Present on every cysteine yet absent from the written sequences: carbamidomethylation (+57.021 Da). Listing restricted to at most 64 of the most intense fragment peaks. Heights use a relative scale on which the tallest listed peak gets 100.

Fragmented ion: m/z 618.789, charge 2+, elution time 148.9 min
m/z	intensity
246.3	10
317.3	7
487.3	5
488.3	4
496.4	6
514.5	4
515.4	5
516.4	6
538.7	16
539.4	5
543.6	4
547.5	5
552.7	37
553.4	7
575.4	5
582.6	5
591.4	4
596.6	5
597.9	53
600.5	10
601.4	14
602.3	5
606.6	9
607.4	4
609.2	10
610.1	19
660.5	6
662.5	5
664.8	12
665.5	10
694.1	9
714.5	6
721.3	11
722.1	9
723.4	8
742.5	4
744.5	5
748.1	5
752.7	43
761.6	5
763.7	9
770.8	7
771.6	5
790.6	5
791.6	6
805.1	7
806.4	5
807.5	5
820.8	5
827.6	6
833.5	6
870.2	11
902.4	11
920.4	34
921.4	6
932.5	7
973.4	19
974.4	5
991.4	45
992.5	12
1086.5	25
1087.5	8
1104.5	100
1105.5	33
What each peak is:
m/z 246.3: y2
m/z 714.5: y6
m/z 992.5: y8
m/z 920.4: b7
m/z 991.4: b8
m/z 1104.5: b9
m/z 552.7: b9^2
m/z 902.4: b7-H2O
m/z 973.4: b8-H2O
m/z 1086.5: b9-H2O
m/z 610.1: parent-H2O^2
m/z 921.4: b7 M+1
m/z 974.4: b8-H2O M+1
m/z 1087.5: b9-H2O M+1
m/z 1105.5: b9 M+1
Rank 1: EDFMHFLAIN (confidence 0.99)
PTMs: none
Elemental formula: C57H81N13O16S
Theoretical neutral mass: 1235.5645 Da
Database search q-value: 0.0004
Neutral mass: 1235.563 Da
Order not shown by the fragments: E1-D2, F3-M4, H5-L7

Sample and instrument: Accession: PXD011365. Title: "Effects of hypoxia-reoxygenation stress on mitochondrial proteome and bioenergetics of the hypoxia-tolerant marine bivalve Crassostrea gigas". Species: Magallana gigas. Recorded for this sample: material: gill mitochondria; extract: phosphoprotein-enriched mitochondrial proteins. The protease used was trypsin. Dissociation method: CID. Low-resolution MS/MS; allow 0.5 m/z on fragment masses.